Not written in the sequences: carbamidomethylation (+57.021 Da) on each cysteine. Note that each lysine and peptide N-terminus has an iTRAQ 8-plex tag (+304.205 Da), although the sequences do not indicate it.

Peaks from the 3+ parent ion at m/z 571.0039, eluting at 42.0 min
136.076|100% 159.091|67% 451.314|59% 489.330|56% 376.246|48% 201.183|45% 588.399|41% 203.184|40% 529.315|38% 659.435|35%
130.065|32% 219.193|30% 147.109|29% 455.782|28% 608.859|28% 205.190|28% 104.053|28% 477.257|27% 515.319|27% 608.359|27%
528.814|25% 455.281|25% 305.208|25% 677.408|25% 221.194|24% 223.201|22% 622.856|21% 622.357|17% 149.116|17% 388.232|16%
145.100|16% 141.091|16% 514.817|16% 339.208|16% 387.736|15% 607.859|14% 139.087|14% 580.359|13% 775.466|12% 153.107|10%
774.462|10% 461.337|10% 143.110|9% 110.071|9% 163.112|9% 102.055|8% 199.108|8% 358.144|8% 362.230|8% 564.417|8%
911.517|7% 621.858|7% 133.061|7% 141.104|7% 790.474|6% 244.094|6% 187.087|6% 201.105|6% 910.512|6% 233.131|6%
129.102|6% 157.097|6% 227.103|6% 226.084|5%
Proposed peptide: ALVAMNENLK (confidence 0.98)
Modifications: only the fixed ones | Elemental formula: C61[13C]14H131N19[15N]2O21S | Precursor error: -3.5 ppm | Backbone bonds with an ion: 6 of 9 | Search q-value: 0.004 | From protein: Coiled-coil domain-containing protein 93 (CCDC93, A0A8C2R8M8) | Protein positions: 448-457 | Species: Capra hircus
Interpreted peaks:
136.076|100%(none) 159.091|67%(none) 451.314|59%(y1) 489.330|56%(b2) 376.246|48%(b1) 201.183|45%(none) 588.399|41%(b3) 203.184|40%(none) 529.315|38%(none) 659.435|35%(b4)
130.065|32%(none) 219.193|30%(none) 147.109|29%(none) 455.782|28%(none) 608.859|28%(none) 205.190|28%(none) 104.053|28%(M immonium) 477.257|27%(none) 515.319|27%(none) 608.359|27%(none)
528.814|25%(none) 455.281|25%(none) 305.208|25%(tag ion) 677.408|25%(none) 221.194|24%(none) 223.201|22%(none) 622.856|21%(none) 622.357|17%(none) 149.116|17%(none) 388.232|16%(none)
145.100|16%(none) 141.091|16%(none) 514.817|16%(none) 339.208|16%(none) 387.736|15%(none) 607.859|14%(none) 139.087|14%(none) 580.359|13%(none) 775.466|12%(none) 153.107|10%(none)
774.462|10%(none) 461.337|10%(a2) 143.110|9%(none) 110.071|9%(none) 163.112|9%(none) 102.055|8%(E immonium) 199.108|8%(none) 358.144|8%(none) 362.230|8%(none) 564.417|8%(none)
911.517|7%(none) 621.858|7%(none) 133.061|7%(none) 141.104|7%(none) 790.474|6%(b5) 244.094|6%(none) 187.087|6%(none) 201.105|6%(none) 910.512|6%(none) 233.131|6%(none)
129.102|6%(none) 157.097|6%(none) 227.103|6%(none) 226.084|5%(none)

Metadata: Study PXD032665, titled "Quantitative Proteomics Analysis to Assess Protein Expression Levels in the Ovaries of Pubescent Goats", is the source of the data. The specimen is from Capra hircus. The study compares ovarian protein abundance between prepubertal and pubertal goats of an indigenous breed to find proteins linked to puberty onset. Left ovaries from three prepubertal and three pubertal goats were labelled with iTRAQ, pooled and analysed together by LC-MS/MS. Enzyme: trypsin. Instrument used: Q Exactive HF.